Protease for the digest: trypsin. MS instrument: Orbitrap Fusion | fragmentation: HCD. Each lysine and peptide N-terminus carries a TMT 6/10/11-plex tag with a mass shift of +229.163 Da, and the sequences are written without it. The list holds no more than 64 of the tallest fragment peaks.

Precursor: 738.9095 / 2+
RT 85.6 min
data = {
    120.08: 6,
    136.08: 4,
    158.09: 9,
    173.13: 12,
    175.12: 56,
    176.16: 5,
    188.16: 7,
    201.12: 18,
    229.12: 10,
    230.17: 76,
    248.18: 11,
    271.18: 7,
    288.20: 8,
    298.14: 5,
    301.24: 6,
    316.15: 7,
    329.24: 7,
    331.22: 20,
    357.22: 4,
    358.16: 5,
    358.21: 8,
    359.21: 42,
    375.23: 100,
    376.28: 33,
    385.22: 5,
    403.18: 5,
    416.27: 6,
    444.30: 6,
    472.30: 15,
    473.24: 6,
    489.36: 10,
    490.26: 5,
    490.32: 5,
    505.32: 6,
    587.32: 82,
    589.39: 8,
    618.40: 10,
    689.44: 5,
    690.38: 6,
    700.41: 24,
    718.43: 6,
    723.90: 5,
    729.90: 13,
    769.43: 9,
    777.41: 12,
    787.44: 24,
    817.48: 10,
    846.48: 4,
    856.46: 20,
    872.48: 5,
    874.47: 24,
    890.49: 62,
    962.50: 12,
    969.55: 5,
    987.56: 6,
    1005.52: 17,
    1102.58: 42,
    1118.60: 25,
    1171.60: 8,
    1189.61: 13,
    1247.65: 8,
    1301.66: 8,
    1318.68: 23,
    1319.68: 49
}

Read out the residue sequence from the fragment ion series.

The precursor has m/z 738.9095 and charge 2+, which gives a neutral mass of 1475.804 Da.

y series (read from the C-terminus; start 19.018, water plus a proton):
y1 175.12: +156.10 = R
y2 288.20: +113.08 = L/I
y3 375.23: +87.03 = S
y4 490.26: +115.03 = D
y6 690.38: +200.12 = a gap, perhaps L/I + S, or T + V
y7 777.41: +87.03 = S
y8 890.49: +113.08 = L/I
y9 1005.52: +115.03 = D
y10 1118.60: +113.08 = L/I
From the final y ion to the full peptide (MH+): 358.21 = E with the terminal +229.16

Reading from the N-terminal end, the b series starts at a proton (1.007):
b1 359.21: +358.20 = E with the terminal +229.16
b2 472.30: +113.09 = L/I
b3 587.32: +115.02 = D
b4 700.41: +113.09 = L/I
b5 787.44: +87.03 = S
b6 874.47: +87.03 = S
b7 987.56: +113.09 = L/I
b8 1102.58: +115.02 = D
b9 1189.61: +87.03 = S
From: last b ion; to: whole peptide (MH+ - H2O); difference: 269.19 = a gap, perhaps L/I + R

The matched sequence, ELDLSSLDSIR, has a theoretical mass of 1475.803 Da. Telling L from I takes more than these masses.

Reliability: 0.99
Ions assigned: 158.09 (y1-NH3), 173.13 (int(LS-CO)), 175.12 (y1), 201.12 (int(LS)), 229.12 (int(LD)), 230.17 (whole tag), 271.18 (y2-NH3), 288.20 (y2), 298.14 (int(DLS-H2O)), 316.15 (int(DLS)), 331.22 (a1), 357.22 (y3-H2O), 358.21 (y3-NH3), 359.21 (b1), 375.23 (y3), 403.18 (int(DLSS)), 444.30 (a2), 472.30 (b2), 473.24 (y4-NH3), 490.26 (y4), 587.32 (b3), 690.38 (y6), 700.41 (b4), 729.90 (prec-H2O^2), 769.43 (b5-H2O), 777.41 (y7), 787.44 (b5), 846.48 (a6), 856.46 (b6-H2O), 872.48 (y8-H2O), 874.47 (b6), 890.49 (y8), 969.55 (b7-H2O), 987.56 (b7), 1005.52 (y9), 1102.58 (b8), 1118.60 (y10), 1171.60 (b9-H2O), 1189.61 (b9)